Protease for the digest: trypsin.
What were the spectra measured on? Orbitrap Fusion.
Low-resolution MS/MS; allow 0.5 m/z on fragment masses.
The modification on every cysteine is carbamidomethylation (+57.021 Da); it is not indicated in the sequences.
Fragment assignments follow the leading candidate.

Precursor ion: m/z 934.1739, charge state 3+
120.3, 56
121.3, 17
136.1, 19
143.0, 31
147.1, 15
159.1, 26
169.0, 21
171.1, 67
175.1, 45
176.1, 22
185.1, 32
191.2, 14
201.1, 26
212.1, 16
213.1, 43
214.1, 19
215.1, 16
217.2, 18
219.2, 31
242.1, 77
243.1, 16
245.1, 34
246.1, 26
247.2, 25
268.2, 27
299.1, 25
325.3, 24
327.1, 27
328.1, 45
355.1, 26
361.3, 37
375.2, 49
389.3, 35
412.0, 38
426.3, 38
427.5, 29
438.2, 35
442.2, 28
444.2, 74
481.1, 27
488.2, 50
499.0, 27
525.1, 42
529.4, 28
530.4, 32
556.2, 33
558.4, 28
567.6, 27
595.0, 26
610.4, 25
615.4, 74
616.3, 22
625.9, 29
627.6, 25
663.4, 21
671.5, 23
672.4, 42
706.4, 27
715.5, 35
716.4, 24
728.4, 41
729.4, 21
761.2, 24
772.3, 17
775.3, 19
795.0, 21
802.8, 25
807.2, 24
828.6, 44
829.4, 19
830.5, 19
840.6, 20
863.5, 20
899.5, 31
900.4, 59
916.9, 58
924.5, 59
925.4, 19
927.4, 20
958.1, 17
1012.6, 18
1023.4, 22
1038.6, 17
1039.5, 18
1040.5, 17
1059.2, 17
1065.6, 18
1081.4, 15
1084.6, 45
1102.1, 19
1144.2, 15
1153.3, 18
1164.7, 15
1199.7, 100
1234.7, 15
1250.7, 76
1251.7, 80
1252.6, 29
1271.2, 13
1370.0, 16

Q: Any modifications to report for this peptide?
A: No reportable modification.

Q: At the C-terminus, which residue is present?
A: Lysine, i.e. K.

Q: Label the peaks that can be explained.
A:
147.1  y1
444.2  y4
558.4  y5
615.4  y6
728.4  y7
924.5  y9
1038.6  y10
1250.7  y12
625.9  y12^2
171.1  b2
242.1  b3
389.3  b4
488.2  b5
1084.6  b21-H2O^2
143.0  a2
616.3  y6 13C
729.4  y7 13C
925.4  y9 13C

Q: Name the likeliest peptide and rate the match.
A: GIAFVPFFPLGSAFVPDNPVLGNPTVK
Chance of being right: 99%

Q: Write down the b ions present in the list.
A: b2, b3, b4 and b5.